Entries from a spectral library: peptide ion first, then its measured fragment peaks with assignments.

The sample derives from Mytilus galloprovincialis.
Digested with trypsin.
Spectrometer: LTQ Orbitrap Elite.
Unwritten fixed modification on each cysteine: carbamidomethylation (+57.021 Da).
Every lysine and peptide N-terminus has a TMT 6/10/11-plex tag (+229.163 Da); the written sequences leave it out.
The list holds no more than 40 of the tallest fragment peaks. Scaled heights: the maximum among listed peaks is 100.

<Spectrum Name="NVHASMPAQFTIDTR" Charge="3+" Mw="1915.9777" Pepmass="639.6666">
<peak_mz>110.071 120.081 136.076 141.103 175.119 230.170 248.181 251.247 255.261 259.275 276.167 288.203 297.157 344.214 364.493 401.288 415.286 443.281 580.341 715.418 736.976 752.392 870.432 885.968 944.271 951.488 1021.593 1048.541 1080.125 1257.045 1296.309 1320.629 1401.177 1462.764 1581.032 1604.605 1651.773 1708.556 1723.870 1886.297</peak_mz>
<h>59 12 28 13 15 34 39 100 69 84 50 17 18 16 10 17 22 66 33 10 12 42 11 13 11 12 11 55 14 12 12 13 14 13 14 17 15 20 16 16</h>
<ann>"H immonium" "F immonium" "" "" "y1" "cleaved tag" "" "" "" "" "y2" "" "int. PAQ" "b1" "" "" "a2" "b2" "b3" "" "" "y6" "" "" "" "y8" "" "y9" "" "" "" "y12-NH3" "" "" "" "" "" "" "" ""</ann>
</Spectrum>
Confidence: very strong

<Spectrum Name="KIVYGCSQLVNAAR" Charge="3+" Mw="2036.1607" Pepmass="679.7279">
<peak_mz>110.071 136.076 175.119 216.098 230.170 251.247 255.261 257.255 261.268 429.301 530.304 588.319 607.486 707.837 756.081 798.583 858.477 942.031 1018.507 1075.534 1147.741 1163.441 1191.940 1238.594 1249.381 1276.709 1337.661 1450.736 1466.823 1498.595 1591.894 1706.357 1707.926 1722.905 1779.224 1792.101 1802.106 1858.928 1895.420 1925.699</peak_mz>
<h>51 21 31 12 38 98 96 100 94 15 12 22 12 12 14 13 22 12 27 34 12 12 12 61 12 12 40 46 15 14 13 15 17 24 13 16 16 17 16 16</h>
<ann>"" "Y immonium" "y1" "" "cleaved tag" "" "" "" "" "" "y5" "" "" "" "" "" "y8" "" "y9" "y10" "" "" "" "y11" "" "" "y12" "y13" "" "" "" "" "" "" "" "" "" "" "" ""</ann>
</Spectrum>
Confidence: very strong